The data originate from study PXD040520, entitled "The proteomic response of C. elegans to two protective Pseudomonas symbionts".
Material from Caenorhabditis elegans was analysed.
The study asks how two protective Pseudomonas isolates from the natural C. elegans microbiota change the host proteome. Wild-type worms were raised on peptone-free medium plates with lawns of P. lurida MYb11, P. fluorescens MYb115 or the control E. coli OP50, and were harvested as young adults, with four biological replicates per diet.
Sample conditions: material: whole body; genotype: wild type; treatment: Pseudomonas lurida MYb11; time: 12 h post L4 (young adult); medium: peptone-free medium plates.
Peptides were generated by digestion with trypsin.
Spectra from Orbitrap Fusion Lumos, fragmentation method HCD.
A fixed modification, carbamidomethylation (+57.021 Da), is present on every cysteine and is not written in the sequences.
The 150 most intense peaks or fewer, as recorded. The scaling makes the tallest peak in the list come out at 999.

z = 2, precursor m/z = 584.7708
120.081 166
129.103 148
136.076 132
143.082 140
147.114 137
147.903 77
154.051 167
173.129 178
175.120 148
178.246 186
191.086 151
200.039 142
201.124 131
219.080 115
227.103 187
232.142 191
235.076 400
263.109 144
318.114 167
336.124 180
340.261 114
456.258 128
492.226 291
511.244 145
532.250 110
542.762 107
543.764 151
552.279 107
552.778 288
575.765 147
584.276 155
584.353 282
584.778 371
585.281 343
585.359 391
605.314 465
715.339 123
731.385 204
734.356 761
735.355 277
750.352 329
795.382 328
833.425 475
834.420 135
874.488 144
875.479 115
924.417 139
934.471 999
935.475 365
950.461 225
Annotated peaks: 175.120 is y1 +R; 232.142 is y2 +G; 492.226 is y4 +ME; 605.314 is y5 +I; 734.356 is y6 +E; 833.425 is y7 +V; 934.471 is y8 +T; 235.076 is b2 +SM(ox); 336.124 is b3 +T; 532.250 is y9-18^2; 318.114 is b3-18; 552.778 is precursor-64^2; 575.765 is precursor-18^2; 584.778 is precursor^2; 173.129 is internal TV-28; 201.124 is internal TV; 585.281 is precursor^2+i; 735.355 is y6+i; 935.475 is y8+i
Sequence: SM(ox)TVEIMEGR [0.99]
Mods: oxidation on M2
Taxon: Caenorhabditis elegans
Order not shown by the fragments: S1-M2, M7-E8